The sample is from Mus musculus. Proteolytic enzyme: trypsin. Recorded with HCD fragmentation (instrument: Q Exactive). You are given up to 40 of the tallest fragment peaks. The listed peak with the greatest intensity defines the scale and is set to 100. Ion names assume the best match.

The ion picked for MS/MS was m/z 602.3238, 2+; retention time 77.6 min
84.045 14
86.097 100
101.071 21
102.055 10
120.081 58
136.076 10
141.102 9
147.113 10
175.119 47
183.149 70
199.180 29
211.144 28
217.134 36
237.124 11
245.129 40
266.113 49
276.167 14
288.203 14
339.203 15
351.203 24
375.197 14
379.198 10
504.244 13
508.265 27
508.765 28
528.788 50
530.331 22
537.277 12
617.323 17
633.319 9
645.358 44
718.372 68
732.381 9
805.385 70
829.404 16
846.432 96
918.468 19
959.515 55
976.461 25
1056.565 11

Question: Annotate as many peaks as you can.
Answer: y1+ (175.12), y3+ (375.20), y4+ (504.24), y5+ (617.32), y6+ (718.37), y7+ (846.43), y8+ (959.52), y9+ (1056.57), y9++ (528.79), b2+ (245.13), y7-NH3+ (829.40), a2+ (217.13), internal PI-CO (183.15), internal PI (211.14), internal PIQ (339.20), E-H2O immonium (84.05), L/I immonium (86.10), Q immonium (101.07), E immonium (102.06), F immonium (120.08)

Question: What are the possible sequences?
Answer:
* FPIQTLEAER (0.99)

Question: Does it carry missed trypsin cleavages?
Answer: The peptide contains none.

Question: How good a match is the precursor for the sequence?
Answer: Error in ppm: +2.9 (calculated m/z 602.3220).

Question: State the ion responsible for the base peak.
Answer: That's L/I immonium at m/z 86.097, in other words the immonium ion of leucine or isoleucine.